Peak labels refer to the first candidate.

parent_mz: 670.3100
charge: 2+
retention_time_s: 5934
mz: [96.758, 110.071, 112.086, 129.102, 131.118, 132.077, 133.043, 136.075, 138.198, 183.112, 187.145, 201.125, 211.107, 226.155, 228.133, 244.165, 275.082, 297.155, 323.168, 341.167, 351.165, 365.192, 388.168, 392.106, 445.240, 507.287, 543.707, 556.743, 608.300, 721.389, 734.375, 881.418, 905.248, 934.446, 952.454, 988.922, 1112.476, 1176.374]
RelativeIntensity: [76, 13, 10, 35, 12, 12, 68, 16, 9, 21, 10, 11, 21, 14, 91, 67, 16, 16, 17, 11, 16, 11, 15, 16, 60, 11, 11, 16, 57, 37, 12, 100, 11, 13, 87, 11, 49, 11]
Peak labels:
244.165 y2
445.240 y5
608.300 y6
721.389 y7
881.418 y8
952.454 y9
1112.476 y10
556.743 y10^2
228.133 b2
388.168 b3
129.102 y1-18
226.155 y2-18
934.446 y9-18
211.107 b2-17
275.082 NC[Carbamidomethyl] internal
392.106 C[Carbamidomethyl]AC[Carbamidomethyl] internal
133.043 imm(C(cam))
136.075 imm(Y)
Candidate peptides:
1. INC[Carbamidomethyl]AC[Carbamidomethyl]IYGGSPK (firm, 99%)
PTMs: carbamidomethylation on C3 and carbamidomethylation on C5
Monoisotopic mass: 1338.6060 Da
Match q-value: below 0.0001
Protein: RNA helicase (TRIADDRAFT_63563, B3RIS6)
Observed mass: 1338.605 Da
Residues whose order the peaks leave open: I1-N2, G8-S10, P11-K12

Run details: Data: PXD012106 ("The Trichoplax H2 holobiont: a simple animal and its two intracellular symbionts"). Origin (species): Trichoplax sp. H2. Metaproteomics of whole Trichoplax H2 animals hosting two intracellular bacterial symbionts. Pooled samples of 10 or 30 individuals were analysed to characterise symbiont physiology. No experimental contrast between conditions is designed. Sample details: material: whole animals. The enzyme used for digestion was trypsin. Tandem mass spectra were obtained on Q Exactive by means of HCD fragmentation.